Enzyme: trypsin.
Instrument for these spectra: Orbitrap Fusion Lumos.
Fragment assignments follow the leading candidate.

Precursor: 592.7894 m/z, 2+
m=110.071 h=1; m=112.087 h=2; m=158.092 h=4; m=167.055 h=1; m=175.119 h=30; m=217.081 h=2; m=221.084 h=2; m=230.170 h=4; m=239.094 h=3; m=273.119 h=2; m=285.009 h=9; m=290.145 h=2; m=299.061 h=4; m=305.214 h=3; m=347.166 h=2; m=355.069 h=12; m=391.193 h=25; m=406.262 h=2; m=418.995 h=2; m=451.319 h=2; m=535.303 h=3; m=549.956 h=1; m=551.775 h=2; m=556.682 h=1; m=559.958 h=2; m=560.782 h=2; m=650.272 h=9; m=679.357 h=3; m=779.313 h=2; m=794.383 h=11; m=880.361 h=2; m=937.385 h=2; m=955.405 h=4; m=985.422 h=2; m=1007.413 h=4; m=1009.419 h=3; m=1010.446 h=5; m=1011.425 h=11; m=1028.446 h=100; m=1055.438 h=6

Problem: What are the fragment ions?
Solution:
mz,ion
175.119,y1
290.145,y2
391.193,y3
650.272,y6
779.313,y7
406.262,b1
535.303,b2
679.357,b4
794.383,b5
158.092,y1-NH3
273.119,y2-NH3
112.087,Imm-R-NH3
305.214,cleaved tag

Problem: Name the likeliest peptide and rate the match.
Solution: {"[TMTpro]-TEGSDTDR": "99%"}

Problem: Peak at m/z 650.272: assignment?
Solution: The peak at m/z 650.272 is assigned to y6, which represents the last 6 residues (GSDTDR), charge 1+.